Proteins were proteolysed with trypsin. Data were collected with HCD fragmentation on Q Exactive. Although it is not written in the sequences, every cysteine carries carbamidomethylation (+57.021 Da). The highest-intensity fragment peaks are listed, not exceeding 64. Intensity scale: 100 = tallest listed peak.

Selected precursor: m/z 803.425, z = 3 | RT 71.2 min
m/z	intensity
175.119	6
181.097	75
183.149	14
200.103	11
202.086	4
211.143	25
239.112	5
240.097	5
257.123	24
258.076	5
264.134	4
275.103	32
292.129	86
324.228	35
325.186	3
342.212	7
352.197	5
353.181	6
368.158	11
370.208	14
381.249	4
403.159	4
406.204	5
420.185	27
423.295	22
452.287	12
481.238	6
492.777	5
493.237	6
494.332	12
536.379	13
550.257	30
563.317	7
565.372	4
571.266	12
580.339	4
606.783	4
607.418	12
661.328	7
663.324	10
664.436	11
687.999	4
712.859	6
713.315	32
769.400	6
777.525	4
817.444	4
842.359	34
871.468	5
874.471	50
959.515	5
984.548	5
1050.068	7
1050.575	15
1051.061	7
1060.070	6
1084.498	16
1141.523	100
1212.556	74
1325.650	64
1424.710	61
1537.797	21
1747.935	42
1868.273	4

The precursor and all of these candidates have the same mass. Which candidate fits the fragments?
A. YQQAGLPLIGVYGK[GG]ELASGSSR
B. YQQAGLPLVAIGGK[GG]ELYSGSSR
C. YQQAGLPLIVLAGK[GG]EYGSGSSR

C, i.e. YQQAGLPLIVLAGK[GG]EYGSGSSR.

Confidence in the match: confident
Fragment annotation: 175.119 y1 +R, 406.204 y4 +GSS, 493.237 y5 +S, 550.257 y6 +G, 713.315 y7 +Y, 842.359 y8 +E, 1084.498 y9 +K[GG], 1141.523 y10 +G, 571.266 y10++, 1212.556 y11 +A, 606.783 y11++, 1325.650 y12 +L, 663.324 y12++, 1424.710 y13 +V, 712.859 y13++, 1537.797 y14 +I, 769.400 y14++, 1747.935 y16 +PL, 874.471 y16++, 959.515 y18++ +GL, 292.129 b2 +YQ, 420.185 b3 +Q, 661.328 b6 +AGL, 871.468 b8 +PL, 984.548 b9 +I, 1050.068 y20-H2O++, 275.103 b2-NH3, 403.159 b3-NH3, 264.134 a2, 183.149 int(LP-CO), 200.103 int(QA), 211.143 int(LP), 257.123 int(QQ), 324.228 int(LPL), 370.208 int(QAGL), 381.249 int(GLPL), 423.295 int(PLIV), 536.379 int(PLIVL), 607.418 int(PLIVLA), 1050.575 y20-H2O++ isotope